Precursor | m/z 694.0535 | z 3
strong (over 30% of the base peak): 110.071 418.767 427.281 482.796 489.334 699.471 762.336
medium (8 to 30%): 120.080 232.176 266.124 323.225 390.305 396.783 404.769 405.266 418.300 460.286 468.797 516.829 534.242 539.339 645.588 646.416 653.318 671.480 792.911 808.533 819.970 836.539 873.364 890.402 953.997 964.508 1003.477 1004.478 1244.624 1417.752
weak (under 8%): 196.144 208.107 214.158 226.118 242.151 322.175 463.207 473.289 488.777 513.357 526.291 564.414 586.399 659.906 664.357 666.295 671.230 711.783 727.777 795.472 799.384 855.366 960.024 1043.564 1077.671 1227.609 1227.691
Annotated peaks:
463.21  y_4
534.24  y_5
762.34  y_7
890.40  y_8
1003.48  y_9
1244.62  y_11
418.30  b_1
489.33  b_2
699.47  b_4
836.54  b_5
418.77  b_5^2+
482.80  b_6^2+
1077.67  b_7
539.34  b_7^2+
659.91  b_9^2+
873.36  y_8-NH3
1227.61  y_11-NH3
390.31  a_1
671.48  a_4
808.53  a_5
226.12  int. QP
242.15  int. QL
266.12  int. HQ
110.07  imm H
Leading candidate: [TMTpro]-LAPLHQLLQPMAGC[Carbamidomethyl]AR
Reliability: very high, 99%
Next best: none in contention
PTMs: a TMTpro tag on the N-terminus and carbamidomethylation on C14; Molecular formula: C85[13C]7H155N25[15N]2O23S2; Theoretical neutral mass: 2079.1406 Da; Precursor error: -0.9 ppm; Explained intensity: 62%; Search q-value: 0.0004; Organism: Homo sapiens; Observed mass: 2079.139 Da; Stretches of unproven order: P3-L4, P10-M11, G13-R16

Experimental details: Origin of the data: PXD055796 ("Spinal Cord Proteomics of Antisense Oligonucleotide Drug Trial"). Organism of origin: Homo sapiens. The sample: run type: fraction series; material: spinal cord tissue; extract: high-pH reversed-phase peptide fraction; fraction: 49. The protein sample was treated with trypsin for digestion. Instrument = Orbitrap Astral; fragmentation = HCD.